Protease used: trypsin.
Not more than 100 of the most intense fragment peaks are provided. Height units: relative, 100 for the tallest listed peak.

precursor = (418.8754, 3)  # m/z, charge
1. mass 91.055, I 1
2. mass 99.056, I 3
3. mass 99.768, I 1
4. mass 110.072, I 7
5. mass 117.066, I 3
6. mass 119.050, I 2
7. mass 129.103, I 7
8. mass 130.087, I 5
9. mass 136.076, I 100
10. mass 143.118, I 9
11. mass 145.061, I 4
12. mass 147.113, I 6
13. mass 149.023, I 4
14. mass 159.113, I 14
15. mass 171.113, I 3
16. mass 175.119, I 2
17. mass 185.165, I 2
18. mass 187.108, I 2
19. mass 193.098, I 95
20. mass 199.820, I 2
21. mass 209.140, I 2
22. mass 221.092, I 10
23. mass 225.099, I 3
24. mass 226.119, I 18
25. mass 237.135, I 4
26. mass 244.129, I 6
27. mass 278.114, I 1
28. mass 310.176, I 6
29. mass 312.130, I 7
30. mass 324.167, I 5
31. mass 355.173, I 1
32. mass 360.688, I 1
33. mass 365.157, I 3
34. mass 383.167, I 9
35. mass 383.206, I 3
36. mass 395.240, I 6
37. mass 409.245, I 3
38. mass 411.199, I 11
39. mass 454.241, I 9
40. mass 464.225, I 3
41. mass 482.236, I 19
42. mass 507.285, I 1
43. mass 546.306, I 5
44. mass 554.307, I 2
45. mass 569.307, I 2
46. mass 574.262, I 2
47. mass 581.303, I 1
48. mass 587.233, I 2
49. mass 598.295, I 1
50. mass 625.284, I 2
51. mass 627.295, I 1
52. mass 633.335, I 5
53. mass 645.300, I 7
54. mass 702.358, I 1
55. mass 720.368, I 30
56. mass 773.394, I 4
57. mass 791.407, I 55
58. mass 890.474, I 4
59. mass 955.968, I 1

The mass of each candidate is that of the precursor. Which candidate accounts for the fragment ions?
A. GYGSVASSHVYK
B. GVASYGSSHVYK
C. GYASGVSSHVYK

A, peptide GYGSVASSHVYK.

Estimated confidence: confident
Labelled peaks:
imm(H)	110.072
int(GS-CO)	117.066
y1-H2O	129.103
y1-NH3	130.087
imm(Y)	136.076
int(VA-CO)	143.118
int(GS)	145.061
y1	147.113
int(SV-CO)	159.113
int(VA)	171.113
int(SV)	187.108
a2	193.098
int(HV-CO)	209.140
b2	221.092
int(SH)	225.099
int(GSV-H2O)	226.119
int(HV)	237.135
int(GSV)	244.129
b3	278.114
y2	310.176
int(SSH)	312.130
int(SHV)	324.167
y6 2+	360.688
int(ASSH)	383.167
y3	409.245
int(SSHV)	411.199
b10-H2O 2+	464.225
y4	546.306
y5	633.335
y6-H2O	702.358
y6	720.368
y7-H2O	773.394
y7	791.407
y8	890.474